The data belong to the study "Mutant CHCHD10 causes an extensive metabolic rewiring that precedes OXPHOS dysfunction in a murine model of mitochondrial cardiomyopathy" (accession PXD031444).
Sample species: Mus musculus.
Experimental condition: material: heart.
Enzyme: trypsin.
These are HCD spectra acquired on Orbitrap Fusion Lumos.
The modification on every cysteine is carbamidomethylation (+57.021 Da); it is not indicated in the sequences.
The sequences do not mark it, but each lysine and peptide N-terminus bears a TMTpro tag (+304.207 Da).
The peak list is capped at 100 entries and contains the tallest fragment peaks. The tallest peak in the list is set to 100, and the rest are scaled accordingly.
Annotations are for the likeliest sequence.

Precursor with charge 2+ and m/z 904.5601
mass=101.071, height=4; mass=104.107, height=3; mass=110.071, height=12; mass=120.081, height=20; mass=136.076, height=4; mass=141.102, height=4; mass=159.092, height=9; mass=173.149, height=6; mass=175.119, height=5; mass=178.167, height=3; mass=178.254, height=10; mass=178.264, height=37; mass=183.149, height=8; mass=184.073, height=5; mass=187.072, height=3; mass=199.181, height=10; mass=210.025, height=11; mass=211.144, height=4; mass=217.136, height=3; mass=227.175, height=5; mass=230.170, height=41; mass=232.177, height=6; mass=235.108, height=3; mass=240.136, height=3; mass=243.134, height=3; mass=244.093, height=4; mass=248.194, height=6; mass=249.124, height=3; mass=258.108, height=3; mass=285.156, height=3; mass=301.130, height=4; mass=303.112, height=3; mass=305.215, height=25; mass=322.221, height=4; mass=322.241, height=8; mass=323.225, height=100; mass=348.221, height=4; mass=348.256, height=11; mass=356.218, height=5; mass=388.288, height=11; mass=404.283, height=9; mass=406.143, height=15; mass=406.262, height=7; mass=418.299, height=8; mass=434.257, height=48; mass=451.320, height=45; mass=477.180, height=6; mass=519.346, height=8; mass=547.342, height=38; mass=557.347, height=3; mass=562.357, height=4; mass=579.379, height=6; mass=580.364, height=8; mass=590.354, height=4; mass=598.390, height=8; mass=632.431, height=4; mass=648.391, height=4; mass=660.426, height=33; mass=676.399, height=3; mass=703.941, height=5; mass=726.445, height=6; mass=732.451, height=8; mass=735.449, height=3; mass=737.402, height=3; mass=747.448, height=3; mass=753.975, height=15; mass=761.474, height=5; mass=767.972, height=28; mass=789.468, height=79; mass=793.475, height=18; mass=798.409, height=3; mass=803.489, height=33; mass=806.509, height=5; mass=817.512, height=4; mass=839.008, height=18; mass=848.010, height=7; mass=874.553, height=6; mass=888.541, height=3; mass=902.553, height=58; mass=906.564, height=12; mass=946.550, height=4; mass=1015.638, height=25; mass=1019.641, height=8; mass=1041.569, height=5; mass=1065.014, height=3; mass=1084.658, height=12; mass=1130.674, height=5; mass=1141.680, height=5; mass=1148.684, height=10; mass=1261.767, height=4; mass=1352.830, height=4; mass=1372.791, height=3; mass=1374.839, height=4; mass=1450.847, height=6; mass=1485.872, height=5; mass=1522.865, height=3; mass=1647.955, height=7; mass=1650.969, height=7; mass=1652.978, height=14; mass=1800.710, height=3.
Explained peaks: 305.215 = intact tag | 356.218 = internal-LLE | 406.262 = a1 | 434.257 = b1 | 451.320 = y1 | 519.346 = a2 | 547.342 = b2 | 632.431 = a3 | 660.426 = b3 | 761.474 = a4 | 789.468 = b4 | 793.475 = y5 | 874.553 = a5 | 888.541 = y6-H2O | 902.553 = b5 | 906.564 = y6 | 1015.638 = b6 | 1019.641 = y7 | 1130.674 = y8-H2O | 1148.684 = y8 | 1261.767 = y9
Candidate sequences:
1. ELLEIIGGLDK (0.75)